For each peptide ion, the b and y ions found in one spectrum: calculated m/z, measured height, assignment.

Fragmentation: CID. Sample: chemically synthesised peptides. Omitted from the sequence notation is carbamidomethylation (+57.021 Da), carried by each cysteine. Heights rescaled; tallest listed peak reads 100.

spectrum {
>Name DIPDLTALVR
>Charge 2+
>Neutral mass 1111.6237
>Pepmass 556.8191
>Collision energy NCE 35
229.118 3 b2
442.764 100 y8 2+
458.309 1 y4
655.330 1 b6
839.451 1 b8
884.520 17 y8
938.519 1 b9
}

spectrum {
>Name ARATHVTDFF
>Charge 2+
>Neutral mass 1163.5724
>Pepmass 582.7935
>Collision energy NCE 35
269.148 2 b5 2+
313.155 15 y2
318.682 6 b6 2+
369.206 8 b7 2+
400.230 3 b4
426.720 100 b8 2+
428.182 2 y3
469.224 1 y8 2+
500.254 77 b9 2+
529.229 8 y4
537.289 15 b5
628.298 2 y5
636.358 33 b6
737.405 8 b7
765.357 3 y6
852.432 19 b8
999.501 2 b9
}

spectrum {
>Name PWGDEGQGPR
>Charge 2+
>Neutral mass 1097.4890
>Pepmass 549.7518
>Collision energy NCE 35
272.172 2 y2
284.139 30 b2
329.193 6 y3
341.161 4 b3
456.188 16 b4
457.252 5 y4
501.225 11 y9 2+
514.273 14 y5
585.230 5 b5
643.316 21 y6
758.343 8 y7
770.310 2 b7
815.364 100 y8
1001.444 16 y9
}

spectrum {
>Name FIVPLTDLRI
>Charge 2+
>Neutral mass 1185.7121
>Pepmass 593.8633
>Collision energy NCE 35
261.160 34 b2
360.228 25 b3
401.287 3 y3
414.253 16 y7 2+
463.787 26 y8 2+
516.314 6 y4
520.329 2 y9 2+
528.316 7 b9 2+
570.365 3 b5
617.362 2 y5
786.440 2 b7
827.499 100 y7
926.567 18 y8
}

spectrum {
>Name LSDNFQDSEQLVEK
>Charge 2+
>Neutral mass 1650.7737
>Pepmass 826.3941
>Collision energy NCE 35
276.155 18 y2
316.150 2 b3
375.224 26 y3
430.193 7 b4
488.308 25 y4
577.262 21 b5
611.801 5 y10 2+
616.366 21 y5
668.823 3 y11 2+
705.320 13 b6
726.336 7 y12 2+
745.409 20 y6
769.852 6 y13 2+
832.441 41 y7
907.379 3 b8
947.468 100 y8
1036.422 7 b9
1075.527 88 y9
1164.480 10 b10
1222.595 30 y10
1277.564 15 b11
1336.638 11 y11
1376.633 23 b12
1451.665 5 y12
1505.675 11 b13
1538.697 1 y13
}

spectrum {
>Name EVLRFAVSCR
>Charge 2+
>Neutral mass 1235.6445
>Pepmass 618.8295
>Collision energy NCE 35
175.119 2 y1
229.118 5 b2
335.150 4 y2
342.202 1 b3
370.181 2 y6 2+
422.182 22 y3
448.232 5 y7 2+
498.303 16 b4
504.774 10 y8 2+
521.250 16 y4
554.308 100 y9 2+
592.287 27 y5
645.372 2 b5
716.409 12 b6
739.356 59 y6
815.477 33 b7
902.509 11 b8
1062.540 15 b9
}

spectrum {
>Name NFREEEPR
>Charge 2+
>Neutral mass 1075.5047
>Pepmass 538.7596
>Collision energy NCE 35
175.119 6 y1
272.172 74 y2
401.214 6 y3
418.220 2 b3
530.257 36 y4
547.262 3 b4
659.299 4 y5
676.305 12 b5
805.348 100 b6
}

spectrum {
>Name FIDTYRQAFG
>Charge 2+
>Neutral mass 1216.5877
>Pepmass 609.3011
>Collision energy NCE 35
223.108 16 y2
261.160 14 b2
294.145 2 y3
376.187 10 b3
422.203 3 y4
462.732 4 b7 2+
477.234 7 b4
479.225 2 y8 2+
498.251 18 b8 2+
535.767 5 y9 2+
571.785 100 b9 2+
578.305 24 y5
640.298 5 b5
741.368 13 y6
796.399 8 b6
842.416 15 y7
924.457 9 b7
957.442 70 y8
995.495 56 b8
1070.526 2 y9
}

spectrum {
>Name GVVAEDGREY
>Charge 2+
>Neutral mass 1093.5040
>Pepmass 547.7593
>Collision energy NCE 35
182.081 11 y1
256.166 26 b3
311.124 4 y2
327.203 18 b4
384.662 2 y6 2+
420.180 2 y7 2+
456.245 29 b5
457.222 38 b9 2+
467.225 15 y3
469.714 100 y8 2+
519.249 2 y9 2+
524.246 32 y4
571.272 11 b6
628.294 3 b7
639.273 54 y5
768.316 68 y6
784.395 21 b8
839.353 87 y7
913.437 38 b9
938.421 23 y8
}

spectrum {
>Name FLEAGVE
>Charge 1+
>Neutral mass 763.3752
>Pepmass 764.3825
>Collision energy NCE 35
261.160 3 b2
304.150 1 y3
375.187 8 y4
390.202 4 b3
461.239 10 b4
504.230 10 y5
518.261 11 b5
617.314 100 y6
}

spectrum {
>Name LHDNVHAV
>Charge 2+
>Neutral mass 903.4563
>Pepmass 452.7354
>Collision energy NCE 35
189.123 7 y2
251.150 44 b2
326.182 9 y3
327.664 3 y6 2+
358.677 62 b6 2+
366.177 5 b3
394.196 100 b7 2+
396.193 66 y7 2+
425.251 2 y4
480.220 1 b4
539.294 6 y5
579.289 12 b5
654.321 59 y6
716.347 14 b6
791.379 2 y7
}